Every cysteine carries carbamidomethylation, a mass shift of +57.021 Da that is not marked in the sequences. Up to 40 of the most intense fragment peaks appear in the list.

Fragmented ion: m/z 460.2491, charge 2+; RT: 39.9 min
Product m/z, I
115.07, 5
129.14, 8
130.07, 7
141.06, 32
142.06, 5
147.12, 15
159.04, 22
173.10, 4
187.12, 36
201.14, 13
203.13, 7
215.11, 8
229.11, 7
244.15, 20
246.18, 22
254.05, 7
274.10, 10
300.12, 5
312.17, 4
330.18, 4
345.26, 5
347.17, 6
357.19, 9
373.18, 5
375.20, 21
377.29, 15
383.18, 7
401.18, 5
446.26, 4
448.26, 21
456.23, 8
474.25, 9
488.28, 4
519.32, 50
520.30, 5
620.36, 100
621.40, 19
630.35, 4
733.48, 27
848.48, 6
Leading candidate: ADITAAMVK
ID confidence: 99%
PTMs: none
Theoretical neutral mass: 918.4845 Da
Matched intensity: 66%
Bonds covered: 8 of 8
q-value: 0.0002
From protein: Elongation factor Ts (tsf, A0A7Y7QWZ3)
Location: 2-10
Observed mass: 918.484 Da
Matched peaks:
m/z 147.12: y1
m/z 246.18: y2
m/z 377.29: y3
m/z 448.26: y4
m/z 519.32: y5
m/z 620.36: y6
m/z 733.48: y7
m/z 848.48: y8
m/z 187.12: b2
m/z 300.12: b3
m/z 401.18: b4
m/z 129.14: y1-H2O
m/z 229.11: y2-NH3
m/z 383.18: b4-H2O
m/z 159.04: a2
m/z 373.18: a4
m/z 520.30: y5 isotope
m/z 621.40: y6 isotope

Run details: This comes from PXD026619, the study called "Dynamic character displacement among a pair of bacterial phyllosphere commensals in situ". Organisms in this study: Rhizobium sp. Leaf68 and Sphingomonas sp. Leaf257. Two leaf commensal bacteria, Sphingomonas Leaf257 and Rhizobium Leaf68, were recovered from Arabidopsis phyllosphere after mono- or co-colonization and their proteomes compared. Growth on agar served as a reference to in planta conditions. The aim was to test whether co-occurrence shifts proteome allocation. The digestion used trypsin. The fragmentation method was HCD, and the measurements were made on Orbitrap Fusion. Low-resolution MS/MS; allow 0.5 m/z on fragment masses.